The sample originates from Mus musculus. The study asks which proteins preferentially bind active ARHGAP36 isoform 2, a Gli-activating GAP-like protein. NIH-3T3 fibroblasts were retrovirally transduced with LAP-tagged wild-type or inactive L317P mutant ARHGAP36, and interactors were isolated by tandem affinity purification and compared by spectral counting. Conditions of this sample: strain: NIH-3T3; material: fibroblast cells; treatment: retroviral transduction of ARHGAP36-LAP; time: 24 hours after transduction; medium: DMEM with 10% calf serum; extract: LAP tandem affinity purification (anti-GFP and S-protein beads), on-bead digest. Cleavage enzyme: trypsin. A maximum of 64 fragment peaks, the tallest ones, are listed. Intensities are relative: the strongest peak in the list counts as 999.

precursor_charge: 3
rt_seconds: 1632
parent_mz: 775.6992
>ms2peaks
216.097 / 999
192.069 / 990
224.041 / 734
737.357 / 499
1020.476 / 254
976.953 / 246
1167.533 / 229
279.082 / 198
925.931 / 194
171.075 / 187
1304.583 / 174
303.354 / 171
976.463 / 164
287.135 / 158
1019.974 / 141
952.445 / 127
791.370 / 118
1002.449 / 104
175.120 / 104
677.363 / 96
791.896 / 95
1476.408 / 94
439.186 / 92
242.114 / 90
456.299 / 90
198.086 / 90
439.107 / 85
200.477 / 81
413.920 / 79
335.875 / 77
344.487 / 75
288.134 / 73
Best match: SGAASTGGGVYLHSQSQPSSQYR - 0.90
Modified residues: none | Precursor mass error: -1.0 ppm | Share of listed intensity explained: 45% | From protein: FERM domain-containing protein 4A (Frmd4a, Q8BIE6) | Protein positions: 793-815 | Precursor neutral mass: 2324.076 Da | Order not shown by the fragments: S1-A3, G7-L12, S14-Q15, S16-Q17, P18-Y22
Assigned peaks: 175.120 [y1] | 737.357 [y6] | 952.445 [y8] | 1167.533 [y10] | 1304.583 [y11] | 925.931 [y17++] | 976.463 [y18++] | 1019.974 [y19++] | 216.097 [b3] | 287.135 [b4] | 198.086 [b3-H2O] | 1020.476 [y19++ isotope]